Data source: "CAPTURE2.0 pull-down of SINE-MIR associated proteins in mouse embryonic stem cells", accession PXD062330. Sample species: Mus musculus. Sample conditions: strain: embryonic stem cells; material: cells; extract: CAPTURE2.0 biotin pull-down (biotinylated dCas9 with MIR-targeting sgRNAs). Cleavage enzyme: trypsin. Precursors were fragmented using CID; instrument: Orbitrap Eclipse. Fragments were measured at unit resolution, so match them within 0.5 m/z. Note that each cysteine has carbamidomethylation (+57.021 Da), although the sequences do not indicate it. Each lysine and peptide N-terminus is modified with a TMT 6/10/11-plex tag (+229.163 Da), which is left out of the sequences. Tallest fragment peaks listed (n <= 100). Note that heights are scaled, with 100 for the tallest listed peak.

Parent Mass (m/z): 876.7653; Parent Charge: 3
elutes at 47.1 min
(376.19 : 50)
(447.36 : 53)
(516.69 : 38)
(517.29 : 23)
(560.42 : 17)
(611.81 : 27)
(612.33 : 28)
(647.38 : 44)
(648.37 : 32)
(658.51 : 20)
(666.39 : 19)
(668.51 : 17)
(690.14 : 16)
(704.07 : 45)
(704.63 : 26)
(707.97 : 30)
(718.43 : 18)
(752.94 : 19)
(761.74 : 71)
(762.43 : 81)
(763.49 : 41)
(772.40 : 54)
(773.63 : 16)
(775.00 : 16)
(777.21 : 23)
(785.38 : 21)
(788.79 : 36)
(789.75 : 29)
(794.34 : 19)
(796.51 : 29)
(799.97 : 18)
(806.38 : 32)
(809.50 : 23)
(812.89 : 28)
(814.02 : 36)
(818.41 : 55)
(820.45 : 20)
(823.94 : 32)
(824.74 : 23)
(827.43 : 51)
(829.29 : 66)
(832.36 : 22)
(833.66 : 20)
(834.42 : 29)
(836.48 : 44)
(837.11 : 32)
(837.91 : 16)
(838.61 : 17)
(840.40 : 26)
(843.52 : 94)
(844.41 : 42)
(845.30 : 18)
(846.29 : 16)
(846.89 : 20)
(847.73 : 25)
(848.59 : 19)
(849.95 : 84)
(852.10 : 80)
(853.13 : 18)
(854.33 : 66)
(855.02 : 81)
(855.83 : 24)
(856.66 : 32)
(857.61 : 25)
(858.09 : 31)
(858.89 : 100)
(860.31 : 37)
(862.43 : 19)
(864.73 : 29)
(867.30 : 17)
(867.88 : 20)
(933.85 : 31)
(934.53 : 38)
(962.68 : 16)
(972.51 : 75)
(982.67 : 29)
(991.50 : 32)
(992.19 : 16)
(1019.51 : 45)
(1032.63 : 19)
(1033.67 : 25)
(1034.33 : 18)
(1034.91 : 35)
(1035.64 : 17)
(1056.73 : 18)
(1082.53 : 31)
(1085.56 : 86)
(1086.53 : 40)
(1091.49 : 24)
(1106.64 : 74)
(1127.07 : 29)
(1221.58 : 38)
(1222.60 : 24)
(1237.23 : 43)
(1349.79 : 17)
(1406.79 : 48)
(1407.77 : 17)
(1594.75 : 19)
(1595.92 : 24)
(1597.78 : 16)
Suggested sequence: TFSYDEIHGQDSGAEDSIAK
Match probability: 99%
Elemental formula: C108[13C]8H176N26[15N]2O41 | Theoretical neutral mass: 2627.2757 Da | Intensity explained: 41% | Cleavages seen: 15 of 19 | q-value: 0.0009 | From protein: Chromosome-associated kinesin KIF4 (Kif4, P33174) | Residues whose order the peaks leave open: T1-S3, Y4-D5, A14-E15
Ion assignments:
376.19 → y1
447.36 → y2
560.42 → y3
611.81 → b8²⁺ or y10²⁺
647.38 → y4
704.07 → y12²⁺
704.63 → b10²⁺
752.94 → b11-H2O²⁺
761.74 → b11²⁺
762.43 → y5
763.49 → y5 13C
772.40 → y13²⁺
796.51 → b12-H2O²⁺
829.29 → y14²⁺
843.52 → b5
844.41 → b5 13C
933.85 → b15²⁺
962.68 → y7
972.51 → b6
982.67 → b16-H2O²⁺
991.50 → b16²⁺
1019.51 → y8
1032.63 → y17²⁺
1034.91 → b17²⁺
1085.56 → b7
1086.53 → b7 13C
1091.49 → b18²⁺
1106.64 → y9
1127.07 → b19²⁺
1221.58 → y10
1349.79 → y11
1406.79 → y12